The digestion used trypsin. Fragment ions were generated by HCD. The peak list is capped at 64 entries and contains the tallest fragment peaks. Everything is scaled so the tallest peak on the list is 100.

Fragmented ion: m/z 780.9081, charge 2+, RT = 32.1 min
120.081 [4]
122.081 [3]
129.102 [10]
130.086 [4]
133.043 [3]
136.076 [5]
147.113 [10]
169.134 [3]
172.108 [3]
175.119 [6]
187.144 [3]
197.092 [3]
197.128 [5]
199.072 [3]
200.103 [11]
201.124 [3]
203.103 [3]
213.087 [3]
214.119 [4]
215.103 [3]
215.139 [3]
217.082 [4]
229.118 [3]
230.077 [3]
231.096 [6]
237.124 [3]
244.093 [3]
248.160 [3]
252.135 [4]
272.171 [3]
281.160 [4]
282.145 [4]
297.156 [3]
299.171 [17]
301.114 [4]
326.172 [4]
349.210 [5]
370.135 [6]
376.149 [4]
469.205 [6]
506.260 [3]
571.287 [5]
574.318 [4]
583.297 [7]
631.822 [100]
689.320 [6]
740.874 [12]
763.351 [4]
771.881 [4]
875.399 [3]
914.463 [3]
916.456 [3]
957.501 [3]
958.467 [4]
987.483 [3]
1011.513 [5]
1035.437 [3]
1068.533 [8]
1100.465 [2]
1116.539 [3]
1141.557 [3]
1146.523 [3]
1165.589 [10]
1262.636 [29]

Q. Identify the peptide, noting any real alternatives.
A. QAVPPGPPQDVQAEK (99%)

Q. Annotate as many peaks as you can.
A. 129.102 = y1-H2O | 130.086 = y1-NH3 | 147.113 = y1 | 169.134 = internal VP-CO | 172.108 = a2 | 197.128 = internal VP | 200.103 = b2 | 215.103 = internal DV | 244.093 = internal QD | 252.135 = internal PPG | 281.160 = b3-H2O | 282.145 = b3-NH3 | 299.171 = b3 | 506.260 = y9 2+ | 574.318 = y5 | 583.297 = y11 2+ | 631.822 = y12 2+ | 914.463 = y8 | 987.483 = b10 | 1011.513 = y9 | 1068.533 = y10 | 1165.589 = y11 | 1262.636 = y12

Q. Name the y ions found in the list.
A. y1, y5, y8, y9, y10, y11 and y12.

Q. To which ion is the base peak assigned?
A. The ion at m/z 631.822 is y12 2+, corresponding to the last 12 residues (PPGPPQDVQAEK), charge 2+.

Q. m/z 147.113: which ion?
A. m/z 147.113 corresponds to y1, i.e. the last residue (K), charge 1+.

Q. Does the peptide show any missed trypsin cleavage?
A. There are none.